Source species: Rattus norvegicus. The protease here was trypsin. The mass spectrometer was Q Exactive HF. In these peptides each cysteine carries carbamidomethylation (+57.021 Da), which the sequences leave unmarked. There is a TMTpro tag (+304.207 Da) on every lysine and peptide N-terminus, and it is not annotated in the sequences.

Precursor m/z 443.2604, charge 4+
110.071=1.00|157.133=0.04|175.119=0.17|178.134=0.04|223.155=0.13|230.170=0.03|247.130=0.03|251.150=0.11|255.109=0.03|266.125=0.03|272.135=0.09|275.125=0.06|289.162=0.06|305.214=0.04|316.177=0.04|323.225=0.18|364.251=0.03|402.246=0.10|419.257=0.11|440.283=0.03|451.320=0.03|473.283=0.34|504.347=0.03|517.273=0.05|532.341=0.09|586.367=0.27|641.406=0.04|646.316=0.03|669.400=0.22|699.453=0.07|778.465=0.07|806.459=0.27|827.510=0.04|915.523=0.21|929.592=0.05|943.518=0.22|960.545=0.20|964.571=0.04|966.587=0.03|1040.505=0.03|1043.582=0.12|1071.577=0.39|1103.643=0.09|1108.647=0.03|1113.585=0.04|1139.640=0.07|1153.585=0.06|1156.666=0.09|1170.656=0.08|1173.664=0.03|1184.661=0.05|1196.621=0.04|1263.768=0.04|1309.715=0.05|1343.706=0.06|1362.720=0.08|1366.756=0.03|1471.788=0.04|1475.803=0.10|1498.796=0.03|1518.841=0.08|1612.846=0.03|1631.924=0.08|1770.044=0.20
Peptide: NIHHHQILAINR
Assignment confidence: 0.99
Not ruled out: none
PTMs: only the fixed ones
Elemental formula: C72[13C]7H129N25[15N]2O19
Monoisotopic mass: 1769.0134 Da
Explained intensity: 68%
Bond coverage: 11 of 11
Taxon: Rattus norvegicus
Measured neutral mass: 1769.012 Da
Residues the ladder does not order: none
Annotated peaks:
- immonium H, 110.07
- b6, 1071.58
- y4, 473.28
- b4, 806.46
- y5, 586.37
- b3, 669.40
- b5, 943.52
- a5, 915.52
- y1, 175.12
- internal-IH-CO, 223.16
- a6, 1043.58
- b1, 419.26
- internal-IH, 251.15
- y3, 402.25
- a7, 1156.67
- b2, 532.34
- y2-NH3, 272.14
- y6, 699.45
- a4, 778.47
- internal-HH, 275.13
- y2, 289.16
- b7, 1184.66
- y8, 964.57
- y7, 827.51
- whole tag, 305.21
- a3, 641.41
- internal-HH-CO, 247.13
- internal-HQ, 266.13
- a2, 504.35